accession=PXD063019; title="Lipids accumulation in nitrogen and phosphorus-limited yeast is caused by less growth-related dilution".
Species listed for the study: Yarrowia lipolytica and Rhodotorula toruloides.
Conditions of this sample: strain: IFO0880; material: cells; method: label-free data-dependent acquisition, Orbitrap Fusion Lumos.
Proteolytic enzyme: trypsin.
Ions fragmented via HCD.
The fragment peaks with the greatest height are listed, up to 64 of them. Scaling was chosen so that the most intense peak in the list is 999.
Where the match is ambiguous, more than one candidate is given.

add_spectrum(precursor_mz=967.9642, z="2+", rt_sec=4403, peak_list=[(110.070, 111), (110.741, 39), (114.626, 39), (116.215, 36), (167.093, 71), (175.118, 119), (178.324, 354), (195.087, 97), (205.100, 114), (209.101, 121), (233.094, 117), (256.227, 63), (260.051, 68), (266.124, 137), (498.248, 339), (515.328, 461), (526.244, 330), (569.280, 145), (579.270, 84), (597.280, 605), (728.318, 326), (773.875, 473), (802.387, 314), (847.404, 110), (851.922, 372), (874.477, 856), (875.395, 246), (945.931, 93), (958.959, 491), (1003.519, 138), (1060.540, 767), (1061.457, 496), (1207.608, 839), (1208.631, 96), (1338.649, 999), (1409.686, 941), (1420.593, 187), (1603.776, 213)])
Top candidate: TMVGHAMFGEPFDVQLR
Posterior probability: 0.99
Alternative assignments: none in contention
PTMs: none | Molecular formula: C86H131N23O24S2 | Share of listed intensity explained: 91% | Cleavages seen: 11 of 16 | Measured neutral mass: 1933.914 Da
Peak identities: 175.12 y1, 515.33 y4, 874.48 y7, 1003.52 y8, 1060.54 y9, 1207.61 y10, 1338.65 y11, 1409.69 y12, 773.88 y13^2+, 1603.78 y14, 802.39 y14^2+, 851.92 y15^2+, 233.09 b2, 526.24 b5, 597.28 b6, 728.32 b7, 875.40 b8, 1061.46 b10, 1420.59 b13, 579.27 b6-H2O, 205.10 a2, 498.25 a5, 958.96 precursor-H2O^2+, 167.09 int GH-CO, 195.09 int GH, 209.10 int HA, 266.12 int GHA, 110.07 imm H